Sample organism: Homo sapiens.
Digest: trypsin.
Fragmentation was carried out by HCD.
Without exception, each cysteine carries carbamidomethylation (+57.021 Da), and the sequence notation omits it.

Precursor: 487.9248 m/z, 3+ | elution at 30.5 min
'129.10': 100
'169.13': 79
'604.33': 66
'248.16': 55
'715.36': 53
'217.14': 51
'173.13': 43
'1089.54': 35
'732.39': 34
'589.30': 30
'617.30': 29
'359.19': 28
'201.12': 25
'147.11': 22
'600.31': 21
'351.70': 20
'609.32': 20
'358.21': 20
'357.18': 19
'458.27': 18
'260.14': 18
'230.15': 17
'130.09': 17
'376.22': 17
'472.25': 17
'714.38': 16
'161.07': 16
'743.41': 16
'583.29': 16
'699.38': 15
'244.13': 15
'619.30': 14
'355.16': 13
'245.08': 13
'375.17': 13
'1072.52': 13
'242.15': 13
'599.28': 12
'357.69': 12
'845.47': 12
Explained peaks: {"129.10": "y(1)-H2O", "604.33": "y(5)", "248.16": "y(2)", "715.36": "y(6)-NH3", "217.14": "a(2)", "1089.54": "y(9)", "732.39": "y(6)", "589.30": "a(5)", "617.30": "b(5)", "359.19": "y(3)-NH3", "147.11": "y(1)", "609.32": "y(10)++", "358.21": "y(3)-H2O", "357.18": "b(6)-NH3++", "260.14": "internal-MK", "230.15": "y(2)-H2O", "130.09": "y(1)-NH3", "376.22": "y(3)", "714.38": "y(6)-H2O", "244.13": "internal-KN(deam)", "245.08": "internal-N(deam)E", "375.17": "internal-MKN(deam)", "1072.52": "y(9)-NH3", "242.15": "internal-IQ", "599.28": "b(5)-H2O", "357.69": "y(6)-H2O++", "845.47": "y(7)"}
Best match: IMKN(deam)EIQDLQTK (secure, 99%)
Calculated mass: 1460.7545 Da
Mass error: -1.3 ppm
Protein match: Guanylate-binding protein 1 (GBP1, P32455)
Residues: 571-582
Order not shown by the fragments: I1-M2, N4-E5, D8-L9